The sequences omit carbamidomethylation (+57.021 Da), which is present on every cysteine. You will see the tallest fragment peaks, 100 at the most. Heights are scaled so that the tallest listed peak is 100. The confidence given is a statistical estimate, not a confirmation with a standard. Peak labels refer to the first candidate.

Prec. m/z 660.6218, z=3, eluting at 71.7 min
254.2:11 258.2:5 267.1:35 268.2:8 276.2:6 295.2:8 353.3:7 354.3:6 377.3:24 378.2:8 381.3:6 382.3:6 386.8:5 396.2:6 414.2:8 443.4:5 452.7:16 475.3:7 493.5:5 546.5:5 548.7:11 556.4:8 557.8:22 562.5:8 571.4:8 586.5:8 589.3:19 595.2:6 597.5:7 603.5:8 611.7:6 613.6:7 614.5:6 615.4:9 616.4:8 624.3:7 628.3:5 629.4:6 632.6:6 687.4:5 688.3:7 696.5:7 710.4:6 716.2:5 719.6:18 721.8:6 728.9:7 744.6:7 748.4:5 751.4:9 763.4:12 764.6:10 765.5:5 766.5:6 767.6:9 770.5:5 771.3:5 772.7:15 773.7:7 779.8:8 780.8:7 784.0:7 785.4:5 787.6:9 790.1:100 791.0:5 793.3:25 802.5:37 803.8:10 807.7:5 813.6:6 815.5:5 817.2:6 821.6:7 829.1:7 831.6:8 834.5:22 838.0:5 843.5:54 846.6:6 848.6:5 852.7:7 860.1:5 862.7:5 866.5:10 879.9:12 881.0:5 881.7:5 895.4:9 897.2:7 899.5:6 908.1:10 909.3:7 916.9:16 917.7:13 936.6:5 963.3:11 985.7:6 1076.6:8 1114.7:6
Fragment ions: y2 at 276.2 | y3 at 377.3 | y5 at 589.3 | y8 at 963.3 | y9 at 1076.6 | y10++ at 615.4 | y12++ at 719.6 | y14++ at 843.5 | y15++ at 916.9 | b2 at 295.2 | b3 at 396.2 | b6 at 751.4 | b7++ at 452.7 | b13++ at 802.5 | y14-H2O++ at 834.5 | a2 at 267.1 | y13++ or b13-H2O++ at 793.3
Proposed peptide: FFTFHADICTLPDTEK plus a calcium ion in place of two protons (+37.947 Da), site not determined
Confidence: strong
Alternatives: none
Measured neutral mass: 1978.844 Da

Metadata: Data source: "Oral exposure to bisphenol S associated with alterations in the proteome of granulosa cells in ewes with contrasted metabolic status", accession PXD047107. Organism: Ovis aries. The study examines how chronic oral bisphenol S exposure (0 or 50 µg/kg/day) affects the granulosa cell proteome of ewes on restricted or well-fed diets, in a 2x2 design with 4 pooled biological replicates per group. Protein cleavage by trypsin. Source instrument: LTQ Orbitrap Velos. Expect fragment mass errors of up to 0.5 m/z.